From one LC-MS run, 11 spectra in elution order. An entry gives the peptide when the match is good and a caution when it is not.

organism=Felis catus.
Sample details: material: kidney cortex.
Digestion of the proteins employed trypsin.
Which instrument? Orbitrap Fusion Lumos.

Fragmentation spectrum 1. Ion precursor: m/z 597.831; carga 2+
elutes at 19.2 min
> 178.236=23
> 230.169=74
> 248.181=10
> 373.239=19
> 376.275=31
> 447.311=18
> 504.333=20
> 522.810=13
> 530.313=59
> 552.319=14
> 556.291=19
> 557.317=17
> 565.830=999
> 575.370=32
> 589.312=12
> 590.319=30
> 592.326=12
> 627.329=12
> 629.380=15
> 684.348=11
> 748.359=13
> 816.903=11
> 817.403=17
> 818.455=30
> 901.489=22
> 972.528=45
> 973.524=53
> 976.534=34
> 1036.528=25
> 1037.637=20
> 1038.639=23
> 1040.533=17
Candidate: [TMT6plex]-M[Oxidation]NEAGAK[TMT6plex] (prob. 90%)
Assigned peaks:
m/z 376.275: y1
m/z 447.311: y2
m/z 504.333: y3
m/z 575.370: y4
m/z 818.455: y6
m/z 556.291: b3-CH4SO
m/z 627.329: b4-CH4SO
m/z 684.348: b5-CH4SO
m/z 565.830: prec-CH4SO 2+
m/z 589.312: prec-NH3 2+
m/z 230.169: whole tag

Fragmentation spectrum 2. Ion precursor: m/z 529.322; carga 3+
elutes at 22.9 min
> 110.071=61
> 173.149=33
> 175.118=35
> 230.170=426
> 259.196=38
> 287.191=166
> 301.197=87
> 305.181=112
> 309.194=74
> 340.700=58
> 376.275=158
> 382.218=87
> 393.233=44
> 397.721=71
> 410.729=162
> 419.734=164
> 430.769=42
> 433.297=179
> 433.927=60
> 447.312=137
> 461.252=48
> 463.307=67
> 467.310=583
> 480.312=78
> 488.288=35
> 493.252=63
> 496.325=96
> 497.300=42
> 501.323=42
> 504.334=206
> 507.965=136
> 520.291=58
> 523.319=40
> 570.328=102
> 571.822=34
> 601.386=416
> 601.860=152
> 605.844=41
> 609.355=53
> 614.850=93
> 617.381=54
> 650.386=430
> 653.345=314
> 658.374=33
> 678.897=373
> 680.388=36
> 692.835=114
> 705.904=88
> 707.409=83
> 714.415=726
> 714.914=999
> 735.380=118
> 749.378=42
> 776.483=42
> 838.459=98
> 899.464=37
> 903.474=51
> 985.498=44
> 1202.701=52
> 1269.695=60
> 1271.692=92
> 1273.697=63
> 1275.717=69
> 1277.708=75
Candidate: [TMT6plex]-GPPGDK[TMT6plex]EAK[TMT6plex] (prob. 99%)
Assigned peaks:
m/z 376.275: y1
m/z 447.312: y2
m/z 467.310: y4 2+
m/z 601.860: y7 2+
m/z 650.386: y8 2+
m/z 433.927: y8 3+
m/z 287.191: b1
m/z 653.345: b5
m/z 570.328: b7 2+
m/z 605.844: b8 2+
m/z 259.196: a1
m/z 523.319: prec-H2O 3+
m/z 230.170: whole tag

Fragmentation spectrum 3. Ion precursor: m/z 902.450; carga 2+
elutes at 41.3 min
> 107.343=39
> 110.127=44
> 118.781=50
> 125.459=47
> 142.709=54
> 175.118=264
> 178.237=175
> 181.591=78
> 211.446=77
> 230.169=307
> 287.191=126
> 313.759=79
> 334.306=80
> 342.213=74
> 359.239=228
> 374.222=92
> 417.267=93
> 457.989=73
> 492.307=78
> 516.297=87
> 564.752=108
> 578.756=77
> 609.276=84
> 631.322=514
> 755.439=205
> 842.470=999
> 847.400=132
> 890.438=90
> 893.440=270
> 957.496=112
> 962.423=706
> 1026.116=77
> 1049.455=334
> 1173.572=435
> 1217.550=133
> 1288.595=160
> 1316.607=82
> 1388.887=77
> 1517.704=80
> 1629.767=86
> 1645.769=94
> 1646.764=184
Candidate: [TMT6plex]-GSAADSEDSPAVEAIR (prob. 99%)
Assigned peaks:
m/z 175.118: y1
m/z 359.239: y3
m/z 755.439: y7
m/z 842.470: y8
m/z 957.496: y9
m/z 1173.572: y11
m/z 1288.595: y12
m/z 1517.704: y15
m/z 287.191: b1
m/z 374.222: b2
m/z 516.297: b4
m/z 631.322: b5
m/z 847.400: b7
m/z 962.423: b8
m/z 1049.455: b9
m/z 1217.550: b11
m/z 1316.607: b12
m/z 1629.767: b15
m/z 342.213: y3-NH3
m/z 417.267: a3
m/z 893.440: prec-H2O 2+
m/z 230.169: whole tag

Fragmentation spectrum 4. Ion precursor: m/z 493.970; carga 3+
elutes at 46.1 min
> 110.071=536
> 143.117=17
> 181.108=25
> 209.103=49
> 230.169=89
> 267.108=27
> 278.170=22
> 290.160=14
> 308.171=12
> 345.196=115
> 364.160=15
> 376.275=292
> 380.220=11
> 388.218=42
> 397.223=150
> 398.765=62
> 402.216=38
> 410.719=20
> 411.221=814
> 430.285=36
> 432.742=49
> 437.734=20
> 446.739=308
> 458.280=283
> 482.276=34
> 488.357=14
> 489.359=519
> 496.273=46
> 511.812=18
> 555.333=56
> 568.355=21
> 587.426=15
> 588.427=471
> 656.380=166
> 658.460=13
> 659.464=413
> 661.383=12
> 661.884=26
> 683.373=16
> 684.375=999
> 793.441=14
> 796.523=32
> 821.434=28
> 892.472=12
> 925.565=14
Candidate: [TMT6plex]-DLPEHAVLK[TMT6plex] (prob. 99%)
Assigned peaks:
m/z 376.275: y1
m/z 489.359: y2
m/z 588.427: y3
m/z 659.464: y4
m/z 796.523: y5
m/z 398.765: y5 2+
m/z 925.565: y6
m/z 511.812: y7 2+
m/z 568.355: y8 2+
m/z 345.196: b1
m/z 458.280: b2
m/z 555.333: b3
m/z 684.375: b4
m/z 821.434: b5
m/z 411.221: b5 2+
m/z 892.472: b6
m/z 446.739: b6 2+
m/z 496.273: b7 2+
m/z 402.216: b5-H2O 2+
m/z 437.734: b6-H2O 2+
m/z 430.285: a2
m/z 656.380: a4
m/z 793.441: a5
m/z 181.108: int HA-CO
m/z 209.103: int HA
m/z 267.108: int EH
m/z 308.171: int HAV
m/z 364.160: int PEH
m/z 110.071: H immonium
m/z 230.169: whole tag

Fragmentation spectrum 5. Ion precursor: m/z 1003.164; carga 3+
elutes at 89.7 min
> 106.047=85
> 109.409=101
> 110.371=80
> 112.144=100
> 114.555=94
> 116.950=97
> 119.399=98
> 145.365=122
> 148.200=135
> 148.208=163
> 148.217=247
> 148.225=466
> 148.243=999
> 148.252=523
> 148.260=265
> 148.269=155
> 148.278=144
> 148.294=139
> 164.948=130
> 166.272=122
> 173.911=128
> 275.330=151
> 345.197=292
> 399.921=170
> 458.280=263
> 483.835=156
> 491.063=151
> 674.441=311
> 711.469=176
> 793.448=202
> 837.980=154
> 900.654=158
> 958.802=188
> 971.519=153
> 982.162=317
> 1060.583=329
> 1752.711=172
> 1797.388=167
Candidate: [TMT6plex]-DLPSQGSYTLM[Oxidation]QDHEGDVDQGLK[TMT6plex] (prob. 60%)
Assigned peaks:
m/z 674.441: y4
m/z 1060.583: y8
m/z 345.197: b1
m/z 458.280: b2

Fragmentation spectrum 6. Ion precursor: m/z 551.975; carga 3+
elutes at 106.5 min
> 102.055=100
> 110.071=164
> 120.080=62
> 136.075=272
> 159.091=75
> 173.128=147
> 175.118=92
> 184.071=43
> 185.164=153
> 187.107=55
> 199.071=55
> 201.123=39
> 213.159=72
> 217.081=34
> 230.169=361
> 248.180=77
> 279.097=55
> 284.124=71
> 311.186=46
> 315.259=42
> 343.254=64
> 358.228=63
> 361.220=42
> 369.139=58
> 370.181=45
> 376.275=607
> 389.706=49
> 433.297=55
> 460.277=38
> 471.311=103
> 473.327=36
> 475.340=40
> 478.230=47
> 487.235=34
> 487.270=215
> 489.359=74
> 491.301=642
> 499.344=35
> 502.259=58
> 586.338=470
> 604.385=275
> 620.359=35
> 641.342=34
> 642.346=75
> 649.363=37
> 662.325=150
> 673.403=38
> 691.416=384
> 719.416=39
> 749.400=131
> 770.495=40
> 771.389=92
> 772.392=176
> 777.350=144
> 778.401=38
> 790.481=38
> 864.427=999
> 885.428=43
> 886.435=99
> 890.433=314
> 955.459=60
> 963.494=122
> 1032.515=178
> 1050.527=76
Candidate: [TMT6plex]-IQDYDVSLDK[TMT6plex] (prob. 99%)
Assigned peaks:
m/z 376.275: y1
m/z 491.301: y2
m/z 604.385: y3
m/z 691.416: y4
m/z 790.481: y5
m/z 343.254: b1
m/z 471.311: b2
m/z 586.338: b3
m/z 749.400: b4
m/z 864.427: b5
m/z 963.494: b6
m/z 1050.527: b7
m/z 673.403: y4-H2O
m/z 1032.515: b7-H2O
m/z 315.259: a1
m/z 173.128: int SL-CO
m/z 187.107: int VS
m/z 201.123: int SL
m/z 279.097: int DY
m/z 136.075: Y immonium
m/z 230.169: whole tag

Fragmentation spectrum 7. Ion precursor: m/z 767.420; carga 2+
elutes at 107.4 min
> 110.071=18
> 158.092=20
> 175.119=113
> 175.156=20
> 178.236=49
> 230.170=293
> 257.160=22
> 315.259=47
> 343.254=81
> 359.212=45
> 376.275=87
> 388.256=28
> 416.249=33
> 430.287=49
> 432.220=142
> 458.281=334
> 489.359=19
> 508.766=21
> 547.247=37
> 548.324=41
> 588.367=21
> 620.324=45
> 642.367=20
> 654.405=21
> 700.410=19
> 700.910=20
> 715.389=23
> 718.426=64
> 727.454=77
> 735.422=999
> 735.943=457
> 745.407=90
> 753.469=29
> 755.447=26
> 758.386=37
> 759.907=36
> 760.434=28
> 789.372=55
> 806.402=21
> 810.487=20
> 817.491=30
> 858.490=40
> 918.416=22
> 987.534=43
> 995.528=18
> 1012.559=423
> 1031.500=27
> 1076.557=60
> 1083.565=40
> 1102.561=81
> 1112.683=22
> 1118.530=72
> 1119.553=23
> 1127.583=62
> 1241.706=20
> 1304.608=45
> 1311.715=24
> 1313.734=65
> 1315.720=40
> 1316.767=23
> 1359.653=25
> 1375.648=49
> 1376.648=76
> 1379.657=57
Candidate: [TMT6plex]-IDPSIM[Oxidation]GGMIVR (prob. 85%); else [TMT6plex]-IDPSIMGGM[Oxidation]IVR (prob. 5%)
The site of the modification is ambiguous.
Assigned peaks under the best match:
m/z 175.119: y1
m/z 1076.557: y10
m/z 343.254: b1
m/z 458.281: b2
m/z 642.367: b4
m/z 755.447: b5
m/z 158.092: y1-NH3
m/z 257.160: y2-NH3
m/z 715.389: y7-CH4SO
m/z 1012.559: y10-CH4SO
m/z 1127.583: y11-CH4SO
m/z 1083.565: b9-CH4SO
m/z 315.259: a1
m/z 430.287: a2
m/z 727.454: a5
m/z 735.422: prec-CH4SO 2+
m/z 230.170: whole tag

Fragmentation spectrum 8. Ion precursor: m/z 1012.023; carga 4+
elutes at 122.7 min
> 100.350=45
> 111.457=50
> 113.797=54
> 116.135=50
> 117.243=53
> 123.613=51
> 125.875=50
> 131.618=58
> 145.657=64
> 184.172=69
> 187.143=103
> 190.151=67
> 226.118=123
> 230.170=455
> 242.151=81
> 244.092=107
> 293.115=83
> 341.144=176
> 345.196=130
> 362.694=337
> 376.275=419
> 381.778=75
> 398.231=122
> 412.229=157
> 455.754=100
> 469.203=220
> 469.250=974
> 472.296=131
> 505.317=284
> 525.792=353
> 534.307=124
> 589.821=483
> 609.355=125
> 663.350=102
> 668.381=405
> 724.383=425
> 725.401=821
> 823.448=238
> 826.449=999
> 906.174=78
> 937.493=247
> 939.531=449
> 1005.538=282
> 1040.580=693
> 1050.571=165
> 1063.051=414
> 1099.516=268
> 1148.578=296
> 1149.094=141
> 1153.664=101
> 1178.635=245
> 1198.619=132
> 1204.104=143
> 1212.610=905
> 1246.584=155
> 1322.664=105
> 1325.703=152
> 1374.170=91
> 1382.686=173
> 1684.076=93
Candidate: [TMT6plex]-LEHDVNIQFPDK[TMT6plex]DDGNQPQDQITITGYEK[TMT6plex] (prob. 99%)
Assigned peaks:
m/z 376.275: y1
m/z 505.317: y2
m/z 668.381: y3
m/z 725.401: y4
m/z 826.449: y5
m/z 939.531: y6
m/z 1040.580: y7
m/z 1153.664: y8
m/z 472.296: b2
m/z 609.355: b3
m/z 724.383: b4
m/z 362.694: b4 2+
m/z 823.448: b5
m/z 412.229: b5 2+
m/z 937.493: b6
m/z 469.250: b6 2+
m/z 1050.571: b7
m/z 525.792: b7 2+
m/z 1178.635: b8
m/z 589.821: b8 2+
m/z 1325.703: b9
m/z 663.350: b9 2+
m/z 1005.538: b13 2+
m/z 1063.051: b14 2+
m/z 1148.578: b16 2+
m/z 1212.610: b17 2+
m/z 1382.686: b20 2+
m/z 1204.104: b17-NH3 2+
m/z 1374.170: b20-NH3 2+
m/z 226.118: int QP
m/z 242.151: int IQ
m/z 244.092: int QD
m/z 293.115: int YE
m/z 341.144: int PQD
m/z 469.203: int QPQD
m/z 230.170: whole tag

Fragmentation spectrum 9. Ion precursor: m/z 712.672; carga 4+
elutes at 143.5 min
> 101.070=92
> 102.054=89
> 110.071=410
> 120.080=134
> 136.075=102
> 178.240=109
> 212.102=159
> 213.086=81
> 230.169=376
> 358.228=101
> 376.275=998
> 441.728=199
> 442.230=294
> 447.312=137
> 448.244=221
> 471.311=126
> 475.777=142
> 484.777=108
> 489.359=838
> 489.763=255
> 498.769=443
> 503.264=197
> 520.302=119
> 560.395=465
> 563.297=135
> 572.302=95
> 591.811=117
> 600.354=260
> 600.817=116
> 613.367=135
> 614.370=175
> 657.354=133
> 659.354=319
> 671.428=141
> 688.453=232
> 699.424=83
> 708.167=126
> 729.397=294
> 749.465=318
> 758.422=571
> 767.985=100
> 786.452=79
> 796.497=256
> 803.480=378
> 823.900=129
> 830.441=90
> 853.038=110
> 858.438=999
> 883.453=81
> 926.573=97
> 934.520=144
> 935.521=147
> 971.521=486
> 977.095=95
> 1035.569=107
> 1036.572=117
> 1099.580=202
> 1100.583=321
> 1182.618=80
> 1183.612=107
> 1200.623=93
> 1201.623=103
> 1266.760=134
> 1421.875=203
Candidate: [TMT6plex]-GTDVGVHTFLGIPFAK[TMT6plex]PPLGPLR (prob. 90%)
Assigned peaks:
m/z 749.465: y7
m/z 1421.875: y11
m/z 767.985: y12 2+
m/z 796.497: y13 2+
m/z 853.038: y14 2+
m/z 926.573: y15 2+
m/z 977.095: y16 2+
m/z 503.264: b3
m/z 659.354: b5
m/z 758.422: b6
m/z 448.244: b7 2+
m/z 498.769: b8 2+
m/z 572.302: b9 2+
m/z 657.354: b11 2+
m/z 489.763: b8-H2O 2+
m/z 563.297: b9-H2O 2+
m/z 708.167: prec-H2O 4+
m/z 110.071: H immonium
m/z 120.080: F immonium
m/z 230.169: whole tag

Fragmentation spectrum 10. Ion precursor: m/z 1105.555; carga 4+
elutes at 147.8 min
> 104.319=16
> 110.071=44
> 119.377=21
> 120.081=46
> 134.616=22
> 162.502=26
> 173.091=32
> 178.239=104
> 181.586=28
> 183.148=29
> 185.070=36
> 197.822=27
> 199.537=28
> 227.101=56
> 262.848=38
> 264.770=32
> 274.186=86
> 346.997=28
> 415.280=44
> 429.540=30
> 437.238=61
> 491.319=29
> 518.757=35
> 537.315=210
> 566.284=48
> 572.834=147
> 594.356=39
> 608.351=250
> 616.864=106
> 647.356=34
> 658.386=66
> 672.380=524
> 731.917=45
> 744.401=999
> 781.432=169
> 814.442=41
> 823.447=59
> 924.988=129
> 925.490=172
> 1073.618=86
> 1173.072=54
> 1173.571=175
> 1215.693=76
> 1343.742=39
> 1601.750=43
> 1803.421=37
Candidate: [TMT6plex]-K[TMT6plex]EIEDAAQFATADPEPPLEELGYHIYSSDPPFEVR (prob. 90%)
Assigned peaks:
m/z 274.186: y2
m/z 744.401: y6
m/z 1173.072: y20 2+
m/z 415.280: b3 2+
m/z 1073.618: b5
m/z 537.315: b5 2+
m/z 572.834: b6 2+
m/z 1215.693: b7
m/z 608.351: b7 2+
m/z 1343.742: b8
m/z 672.380: b8 2+
m/z 781.432: b10 2+
m/z 924.988: b13 2+
m/z 823.447: b11-NH3 2+
m/z 173.091: int AT
m/z 227.101: int PE
m/z 437.238: int EPPL
m/z 566.284: int PPLEE
m/z 110.071: H immonium
m/z 120.081: F immonium
m/z 925.490: b13 2+ M+1

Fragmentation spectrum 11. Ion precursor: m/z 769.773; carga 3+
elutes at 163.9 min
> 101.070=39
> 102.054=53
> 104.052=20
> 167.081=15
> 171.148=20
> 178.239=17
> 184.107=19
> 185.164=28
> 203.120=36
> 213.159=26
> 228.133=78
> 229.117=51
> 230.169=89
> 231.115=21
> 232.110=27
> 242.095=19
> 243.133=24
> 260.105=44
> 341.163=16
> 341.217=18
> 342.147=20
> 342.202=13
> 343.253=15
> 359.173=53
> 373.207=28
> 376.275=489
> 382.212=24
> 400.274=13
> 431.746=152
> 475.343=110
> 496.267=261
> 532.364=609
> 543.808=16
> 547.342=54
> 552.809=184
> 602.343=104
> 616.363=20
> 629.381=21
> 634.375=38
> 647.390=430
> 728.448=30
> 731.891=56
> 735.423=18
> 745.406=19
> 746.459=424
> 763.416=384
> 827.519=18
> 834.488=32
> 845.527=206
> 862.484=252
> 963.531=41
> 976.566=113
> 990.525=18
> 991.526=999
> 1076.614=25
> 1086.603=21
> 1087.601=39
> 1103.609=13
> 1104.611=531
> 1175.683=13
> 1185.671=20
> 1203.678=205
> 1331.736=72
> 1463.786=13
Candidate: [TMT6plex]-LGFSEVELVQMVVDGVK[TMT6plex] (prob. 99%)
Assigned peaks:
m/z 376.275: y1
m/z 475.343: y2
m/z 532.364: y3
m/z 647.390: y4
m/z 746.459: y5
m/z 845.527: y6
m/z 976.566: y7
m/z 343.253: b1
m/z 400.274: b2
m/z 547.342: b3
m/z 634.375: b4
m/z 763.416: b5
m/z 862.484: b6
m/z 991.526: b7
m/z 1104.611: b8
m/z 1203.678: b9
m/z 1331.736: b10
m/z 629.381: y4-H2O
m/z 728.448: y5-H2O
m/z 827.519: y6-H2O
m/z 1087.601: y8-NH3
m/z 543.808: y8-H2O 2+
m/z 616.363: b4-H2O
m/z 745.406: b5-H2O
m/z 1086.603: b8-H2O
m/z 1185.671: b9-H2O
m/z 735.423: a5
m/z 834.488: a6
m/z 963.531: a7
m/z 1076.614: a8
m/z 1175.683: a9
m/z 185.164: int LV-CO
m/z 203.120: int MV-CO
m/z 213.159: int LV
m/z 228.133: int VQ
m/z 229.117: int EV
m/z 231.115: int MV
m/z 232.110: int QM-CO
m/z 243.133: int EL
m/z 260.105: int QM
m/z 341.217: int LVQ
m/z 342.202: int VEL
m/z 359.173: int VQM
m/z 101.070: Q immonium
m/z 102.054: E immonium
m/z 104.052: M immonium
m/z 230.169: whole tag